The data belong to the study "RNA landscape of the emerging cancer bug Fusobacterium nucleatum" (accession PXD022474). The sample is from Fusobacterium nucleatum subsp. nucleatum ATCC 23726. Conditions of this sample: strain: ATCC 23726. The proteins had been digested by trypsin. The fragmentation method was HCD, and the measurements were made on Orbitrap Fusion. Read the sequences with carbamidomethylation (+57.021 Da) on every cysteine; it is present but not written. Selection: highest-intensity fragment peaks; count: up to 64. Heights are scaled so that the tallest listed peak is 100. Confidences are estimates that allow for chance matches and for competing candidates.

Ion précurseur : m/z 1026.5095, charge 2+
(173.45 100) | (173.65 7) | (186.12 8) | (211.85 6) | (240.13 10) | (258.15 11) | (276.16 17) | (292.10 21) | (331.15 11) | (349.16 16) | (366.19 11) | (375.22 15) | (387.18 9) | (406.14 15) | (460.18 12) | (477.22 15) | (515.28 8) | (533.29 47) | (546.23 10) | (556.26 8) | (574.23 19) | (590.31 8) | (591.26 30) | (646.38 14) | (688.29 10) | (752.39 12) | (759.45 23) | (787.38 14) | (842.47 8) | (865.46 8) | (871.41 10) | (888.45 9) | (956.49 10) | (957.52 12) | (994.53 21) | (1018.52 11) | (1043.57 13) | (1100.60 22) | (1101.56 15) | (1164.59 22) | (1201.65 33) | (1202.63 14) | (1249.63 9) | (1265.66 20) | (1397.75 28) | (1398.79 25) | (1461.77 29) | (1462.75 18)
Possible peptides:
1. GKM[+31.9898]QNPVTGSGGM[+15.9949]LIGTVEK, 90%
Modified residues: dioxidation on M3 and oxidation on M13
Bond coverage: 11 of 19
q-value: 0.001
Source protein: L-erythro-3,5-diaminohexanoate dehydrogenase (kdd, Q8RHX3)
Neutral mass: 2051.004 Da
Labelled peaks: 533.29 y5; 591.26 b5; 1461.77 y15; 759.45 y7; 1100.60 y12-CH4SO; 1164.59 y12; 292.10 internal-M[+31.9898]Q; 1265.66 y13; 574.23 b5-NH3; 276.16 y2; 349.16 b3; 375.22 y3; 477.22 b4; 406.14 internal-M[+31.9898]QN; 646.38 y6; 787.38 b7; 1043.57 y11-CH4SO; 460.18 b4-NH3; 331.15 b3-H2O; 258.15 y2-H2O; 871.41 b8-NH3; 186.12 b2; 515.28 y5-H2O